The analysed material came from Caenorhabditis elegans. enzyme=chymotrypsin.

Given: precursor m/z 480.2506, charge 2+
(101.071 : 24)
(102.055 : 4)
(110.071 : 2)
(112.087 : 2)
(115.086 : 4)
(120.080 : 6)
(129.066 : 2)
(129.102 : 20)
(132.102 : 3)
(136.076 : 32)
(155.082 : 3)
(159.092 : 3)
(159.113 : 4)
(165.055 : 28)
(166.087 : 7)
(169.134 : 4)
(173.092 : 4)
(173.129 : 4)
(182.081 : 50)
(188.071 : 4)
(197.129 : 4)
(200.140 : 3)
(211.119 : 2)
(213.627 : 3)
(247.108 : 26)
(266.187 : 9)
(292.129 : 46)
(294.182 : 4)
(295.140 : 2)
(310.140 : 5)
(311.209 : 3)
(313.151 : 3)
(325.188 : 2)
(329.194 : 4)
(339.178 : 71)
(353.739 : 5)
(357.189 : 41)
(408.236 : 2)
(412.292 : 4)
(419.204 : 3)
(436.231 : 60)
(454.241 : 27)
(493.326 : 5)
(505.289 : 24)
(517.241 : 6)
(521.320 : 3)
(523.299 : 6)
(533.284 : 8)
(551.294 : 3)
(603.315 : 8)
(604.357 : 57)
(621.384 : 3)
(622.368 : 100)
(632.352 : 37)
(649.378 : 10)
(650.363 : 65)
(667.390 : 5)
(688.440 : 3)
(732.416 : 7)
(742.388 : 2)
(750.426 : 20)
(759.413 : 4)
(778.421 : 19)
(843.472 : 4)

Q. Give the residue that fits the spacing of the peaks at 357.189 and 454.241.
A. The residue matching the gap of 97.052 is proline (P), residue mass 97.053.

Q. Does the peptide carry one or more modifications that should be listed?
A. No, nothing to report.

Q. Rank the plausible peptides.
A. EARPPVQY
Match confidence: very strong, 99%

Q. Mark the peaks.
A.
  622.368 a6
  339.178 b3-H2O
  650.363 b6
  436.231 b4-H2O
  182.081 y1
  292.129 y2-H2O
  357.189 b3
  632.352 b6-H2O
  136.076 immonium Y
  454.241 b4
  101.071 immonium Q
  750.426 a7
  778.421 b7
  533.284 b5-H2O
  603.315 y5
  523.299 a5
  310.140 y2
  173.092 a2
  329.194 a3
  294.182 internal-PPV
  197.129 internal-PV
  102.055 a1
  169.134 internal-PV-CO
  759.413 y6
  551.294 b5
  112.087 immonium R-NH3
  742.388 y6-NH3
  325.188 internal-PVQ

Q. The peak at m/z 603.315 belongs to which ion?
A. The ion y5 gives the peak at m/z 603.315; it corresponds to the last 5 residues (PPVQY), charge 1+.

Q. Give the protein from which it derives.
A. U1 small nuclear ribonucleoprotein 70 kDa (rnp-7, Q09584), residues 14 to 21.

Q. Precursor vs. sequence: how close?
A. Referenced to the computed m/z of 480.2509, the error is -0.6 ppm.